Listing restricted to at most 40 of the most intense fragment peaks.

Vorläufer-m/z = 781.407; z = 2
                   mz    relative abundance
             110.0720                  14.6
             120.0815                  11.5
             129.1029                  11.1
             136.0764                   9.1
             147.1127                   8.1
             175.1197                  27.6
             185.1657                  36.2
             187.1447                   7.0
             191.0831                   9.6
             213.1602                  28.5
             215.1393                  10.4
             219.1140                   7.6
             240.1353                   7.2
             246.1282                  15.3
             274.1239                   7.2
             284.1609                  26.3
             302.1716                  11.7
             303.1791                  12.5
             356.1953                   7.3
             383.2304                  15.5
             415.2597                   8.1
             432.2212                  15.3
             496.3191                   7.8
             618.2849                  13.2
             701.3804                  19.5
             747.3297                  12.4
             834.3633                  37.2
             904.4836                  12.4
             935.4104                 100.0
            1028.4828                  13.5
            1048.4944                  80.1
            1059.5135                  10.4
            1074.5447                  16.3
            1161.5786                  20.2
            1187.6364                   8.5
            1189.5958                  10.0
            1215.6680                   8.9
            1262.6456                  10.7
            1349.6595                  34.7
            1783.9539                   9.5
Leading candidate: VLSTLITSEADEQR
Assignment confidence: confident, 99%
Other candidates: none
Mods: none | Calculated mass: 1560.7995 Da | Intensity explained: 69% | Bond coverage: 10 of 13 | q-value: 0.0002 | Taxon: Streptomyces rimosus
Assignments:
m/z 175.1197: y1
m/z 185.1657: a2
m/z 187.1447: internal TL-CO
m/z 213.1602: b2
m/z 215.1393: internal TL
m/z 284.1609: internal LST-H2O
m/z 302.1716: internal LST
m/z 303.1791: y2
m/z 383.2304: b4-H2O
m/z 415.2597: internal LSTL
m/z 432.2212: y3
m/z 496.3191: b5-H2O
m/z 618.2849: y5
m/z 747.3297: y6
m/z 834.3633: y7
m/z 935.4104: y8
m/z 1048.4944: y9
m/z 1161.5786: y10
m/z 1349.6595: y12

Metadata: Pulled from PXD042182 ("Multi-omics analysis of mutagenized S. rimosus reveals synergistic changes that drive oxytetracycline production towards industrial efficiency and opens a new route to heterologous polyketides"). This sample is of Streptomyces rimosus subsp. rimosus origin. The sample: material: cells. Proteolysis was carried out with trypsin. Instrument | Q Exactive HF. These are deconvoluted peaks, so an ion of higher charge, the precursor included, can appear at its 1+ m/z.